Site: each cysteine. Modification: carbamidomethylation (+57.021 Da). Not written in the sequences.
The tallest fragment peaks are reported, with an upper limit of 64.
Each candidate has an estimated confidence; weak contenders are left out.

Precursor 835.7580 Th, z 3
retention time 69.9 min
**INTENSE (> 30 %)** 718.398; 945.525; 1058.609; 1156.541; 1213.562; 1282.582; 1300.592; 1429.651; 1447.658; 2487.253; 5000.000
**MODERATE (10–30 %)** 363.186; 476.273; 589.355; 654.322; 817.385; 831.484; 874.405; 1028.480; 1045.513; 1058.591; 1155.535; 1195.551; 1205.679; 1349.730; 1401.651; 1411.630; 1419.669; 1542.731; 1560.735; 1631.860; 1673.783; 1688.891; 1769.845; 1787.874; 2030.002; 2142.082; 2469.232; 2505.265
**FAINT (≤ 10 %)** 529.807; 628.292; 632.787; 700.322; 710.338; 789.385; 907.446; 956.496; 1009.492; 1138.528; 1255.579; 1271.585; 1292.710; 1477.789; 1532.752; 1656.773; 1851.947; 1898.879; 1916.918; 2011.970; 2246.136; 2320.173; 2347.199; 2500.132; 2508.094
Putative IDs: {"GTTSGHIYGPGQGSFINIELISEK": 0.99}
Mods: none
Monoisotopic mass: 2504.2547 Da
Precursor mass error: -1.0 ppm
Labelled peaks:
ion	m/z
y3	363.186
y4	476.273
y5	589.355
y6	718.398
y7	831.484
y8	945.525
y9	1058.609
y9^2	529.807
y10	1205.679
y11	1292.710
y12	1349.730
y13	1477.789
y15	1631.860
y16	1688.891
y17	1851.947
y21	2246.136
y22	2347.199
b7	654.322
b8	817.385
b9	874.405
b11	1028.480
b12	1156.541
b13	1213.562
b14	1300.592
b15	1447.658
b16	1560.735
b18	1787.874
b19	1916.918
b20	2030.002
y20-NH3	2142.082
b12-H2O	1138.528
b13-H2O	1195.551
b14-H2O	1282.582
b15-H2O	1429.651
b16-H2O	1542.731
b17-H2O	1656.773
b18-H2O	1769.845
b20-H2O	2011.970
a8	789.385
a15	1419.669
a16	1532.752
precursor	2505.265

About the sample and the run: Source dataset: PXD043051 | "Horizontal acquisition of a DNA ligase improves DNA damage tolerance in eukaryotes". The sample comes from Adineta vaga. Sample details: material: whole animal soluble protein extract. Digestion: trypsin. Recorded on timsTOF Pro.